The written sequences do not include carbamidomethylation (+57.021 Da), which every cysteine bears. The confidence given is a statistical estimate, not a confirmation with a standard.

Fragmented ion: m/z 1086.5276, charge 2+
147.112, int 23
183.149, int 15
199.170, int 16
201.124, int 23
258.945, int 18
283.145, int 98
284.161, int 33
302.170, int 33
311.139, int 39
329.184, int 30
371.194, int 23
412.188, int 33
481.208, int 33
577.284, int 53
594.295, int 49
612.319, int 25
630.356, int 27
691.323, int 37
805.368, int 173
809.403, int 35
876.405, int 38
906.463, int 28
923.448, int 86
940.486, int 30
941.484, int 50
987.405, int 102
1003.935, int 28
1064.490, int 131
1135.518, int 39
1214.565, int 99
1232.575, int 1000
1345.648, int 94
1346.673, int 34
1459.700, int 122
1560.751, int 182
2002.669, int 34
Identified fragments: y13 1232.575, y16 1560.751, y8 805.368, y11 1064.490, y15 1459.700, y13-H2O 1214.565, a2 283.145, y14 1345.648, b8-NH3 923.448, y5 577.284, b5-H2O 594.295, b2 311.139, y12 1135.518, y9 876.405, y6 691.323, b3 412.188, b4-H2O 481.208, internal TSL-H2O 284.161, internal TSL 302.170, b8 940.486, internal LTN 329.184, y1 147.112, internal SL 201.124
Proposed sequence: YFTSLTNLPASTAGGNSEDVK - 99%
Elemental formula: C94H146N24O35
Theoretical neutral mass: 2171.0382 Da
Mass error: +1.1 ppm
Bonds covered: 13 of 20
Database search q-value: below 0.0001
Protein: Uncharacterized protein (B9G79_15850, A0A1Z3NBW7)
Species: Bdellovibrio bacteriovorus
Neutral mass: 2171.041 Da
Residues the ladder does not order: Y1-F2, S4-L5, S11-T12, S17-V20

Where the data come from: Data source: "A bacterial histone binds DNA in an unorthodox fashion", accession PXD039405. Experimental condition: organism: Bdellovibrio bacteriovorus; material: cells; extract: whole cell extract; method: Q Exactive, HCD, 120 min gradient. The proteins underwent trypsin digestion. MS/MS fragmentation: HCD.